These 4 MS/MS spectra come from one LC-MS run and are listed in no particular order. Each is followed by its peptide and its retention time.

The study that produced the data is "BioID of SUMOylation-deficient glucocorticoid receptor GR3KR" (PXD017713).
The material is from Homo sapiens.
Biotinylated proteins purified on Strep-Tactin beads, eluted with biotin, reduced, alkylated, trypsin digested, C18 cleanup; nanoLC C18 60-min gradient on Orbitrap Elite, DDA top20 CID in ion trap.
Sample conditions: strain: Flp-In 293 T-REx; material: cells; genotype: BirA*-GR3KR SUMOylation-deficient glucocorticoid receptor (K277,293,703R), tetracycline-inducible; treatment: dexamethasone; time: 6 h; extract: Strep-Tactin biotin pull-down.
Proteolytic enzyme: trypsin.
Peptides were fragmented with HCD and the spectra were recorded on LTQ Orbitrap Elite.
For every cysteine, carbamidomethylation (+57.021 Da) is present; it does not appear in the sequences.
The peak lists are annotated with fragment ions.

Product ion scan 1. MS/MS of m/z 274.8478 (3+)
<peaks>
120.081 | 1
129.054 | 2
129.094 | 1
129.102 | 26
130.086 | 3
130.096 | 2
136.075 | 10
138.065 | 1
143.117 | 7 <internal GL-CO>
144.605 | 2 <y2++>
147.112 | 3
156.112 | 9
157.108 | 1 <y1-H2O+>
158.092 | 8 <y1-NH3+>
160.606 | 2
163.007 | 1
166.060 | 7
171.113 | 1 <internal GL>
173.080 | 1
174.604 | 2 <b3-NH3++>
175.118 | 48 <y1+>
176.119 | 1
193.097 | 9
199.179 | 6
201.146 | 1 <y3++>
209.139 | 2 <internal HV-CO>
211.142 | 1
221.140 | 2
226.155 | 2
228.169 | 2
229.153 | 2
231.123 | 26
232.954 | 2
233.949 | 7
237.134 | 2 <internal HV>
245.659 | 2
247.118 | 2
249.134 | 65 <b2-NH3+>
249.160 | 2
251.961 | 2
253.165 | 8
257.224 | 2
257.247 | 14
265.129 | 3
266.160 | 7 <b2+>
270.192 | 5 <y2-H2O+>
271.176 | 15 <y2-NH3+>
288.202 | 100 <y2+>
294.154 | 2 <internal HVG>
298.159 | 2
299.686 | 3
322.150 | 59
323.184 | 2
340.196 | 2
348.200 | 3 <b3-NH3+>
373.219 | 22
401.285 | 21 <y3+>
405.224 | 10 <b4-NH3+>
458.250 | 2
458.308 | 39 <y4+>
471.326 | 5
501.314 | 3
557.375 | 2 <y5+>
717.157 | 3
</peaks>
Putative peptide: KHVGLLR
Estimated probability: 0.99
Recorded at 12.7 min

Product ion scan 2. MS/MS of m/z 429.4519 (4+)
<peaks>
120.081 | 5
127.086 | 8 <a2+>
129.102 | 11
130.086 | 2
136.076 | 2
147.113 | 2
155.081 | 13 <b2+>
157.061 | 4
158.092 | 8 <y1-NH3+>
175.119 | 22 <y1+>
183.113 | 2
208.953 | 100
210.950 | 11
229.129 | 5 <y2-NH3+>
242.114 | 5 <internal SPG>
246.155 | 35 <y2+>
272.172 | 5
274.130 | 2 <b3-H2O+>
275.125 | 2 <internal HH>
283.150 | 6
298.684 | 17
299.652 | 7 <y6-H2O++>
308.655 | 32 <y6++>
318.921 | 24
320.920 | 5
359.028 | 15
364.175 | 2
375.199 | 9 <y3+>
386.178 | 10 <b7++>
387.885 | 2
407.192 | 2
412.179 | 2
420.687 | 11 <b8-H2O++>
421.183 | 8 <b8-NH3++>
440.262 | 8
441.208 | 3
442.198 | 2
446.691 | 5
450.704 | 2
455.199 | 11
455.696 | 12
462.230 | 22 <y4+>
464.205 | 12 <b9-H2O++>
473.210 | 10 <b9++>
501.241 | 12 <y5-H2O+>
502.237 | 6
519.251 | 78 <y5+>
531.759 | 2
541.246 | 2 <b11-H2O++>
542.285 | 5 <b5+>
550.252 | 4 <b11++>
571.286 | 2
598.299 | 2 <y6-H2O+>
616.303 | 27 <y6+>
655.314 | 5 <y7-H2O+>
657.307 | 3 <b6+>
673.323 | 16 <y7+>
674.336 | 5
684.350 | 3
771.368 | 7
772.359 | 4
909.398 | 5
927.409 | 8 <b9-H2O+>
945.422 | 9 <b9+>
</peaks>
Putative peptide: GPHHLDNSSPGPGSEAR
Estimated probability: 0.99
Recorded at 11.0 min

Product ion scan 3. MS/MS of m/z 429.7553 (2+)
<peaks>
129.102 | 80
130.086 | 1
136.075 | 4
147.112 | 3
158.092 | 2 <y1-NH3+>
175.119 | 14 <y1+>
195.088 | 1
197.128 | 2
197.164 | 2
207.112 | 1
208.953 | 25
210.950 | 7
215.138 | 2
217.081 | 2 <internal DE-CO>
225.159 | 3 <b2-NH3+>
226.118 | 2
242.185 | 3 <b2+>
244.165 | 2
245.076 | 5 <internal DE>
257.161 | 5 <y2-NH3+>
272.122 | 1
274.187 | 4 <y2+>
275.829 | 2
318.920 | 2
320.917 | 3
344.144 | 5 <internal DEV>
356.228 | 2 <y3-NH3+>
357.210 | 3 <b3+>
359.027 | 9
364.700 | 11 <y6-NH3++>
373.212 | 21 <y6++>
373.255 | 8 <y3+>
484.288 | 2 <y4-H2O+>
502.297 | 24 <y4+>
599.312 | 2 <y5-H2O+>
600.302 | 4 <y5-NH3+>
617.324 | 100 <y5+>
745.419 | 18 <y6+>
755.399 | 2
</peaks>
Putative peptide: LKDEVVR
Estimated probability: 0.90
Close rivals: KINQDIK [0.05]
Recorded at 11.6 min

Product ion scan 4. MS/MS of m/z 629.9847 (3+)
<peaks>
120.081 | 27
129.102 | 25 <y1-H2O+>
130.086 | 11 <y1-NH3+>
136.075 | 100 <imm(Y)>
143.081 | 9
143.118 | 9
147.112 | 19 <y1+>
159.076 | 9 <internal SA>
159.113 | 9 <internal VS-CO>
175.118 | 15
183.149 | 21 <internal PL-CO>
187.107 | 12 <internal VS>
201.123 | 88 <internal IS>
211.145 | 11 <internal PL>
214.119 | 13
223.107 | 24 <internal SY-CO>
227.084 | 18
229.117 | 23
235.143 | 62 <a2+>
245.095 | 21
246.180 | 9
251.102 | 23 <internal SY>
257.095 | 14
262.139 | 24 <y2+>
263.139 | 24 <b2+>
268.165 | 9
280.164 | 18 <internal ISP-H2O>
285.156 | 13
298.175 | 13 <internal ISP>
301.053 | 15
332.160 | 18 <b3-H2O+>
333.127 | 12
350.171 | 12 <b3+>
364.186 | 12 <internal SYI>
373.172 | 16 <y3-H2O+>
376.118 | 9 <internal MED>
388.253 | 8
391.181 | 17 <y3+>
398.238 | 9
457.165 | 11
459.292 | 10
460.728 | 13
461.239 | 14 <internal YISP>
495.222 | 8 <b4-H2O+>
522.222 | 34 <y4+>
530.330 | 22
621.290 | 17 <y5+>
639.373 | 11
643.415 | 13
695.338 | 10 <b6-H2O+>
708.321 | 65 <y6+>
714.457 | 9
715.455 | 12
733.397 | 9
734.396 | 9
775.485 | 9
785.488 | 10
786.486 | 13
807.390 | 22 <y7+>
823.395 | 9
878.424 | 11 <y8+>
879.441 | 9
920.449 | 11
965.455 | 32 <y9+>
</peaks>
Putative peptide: YVSYISPLSAVSVMEDK
Estimated probability: 0.99
Likely co-fragmented peptide: DIGEGNLSTAAAAALAAAAVK [z=3] - 229.117: b2+ | 246.180: y2+ | 388.253: y4+ | 459.292: y5+ | 530.330: y6+ | 643.415: y7+ | 785.488: y9+
Recorded at 47.3 min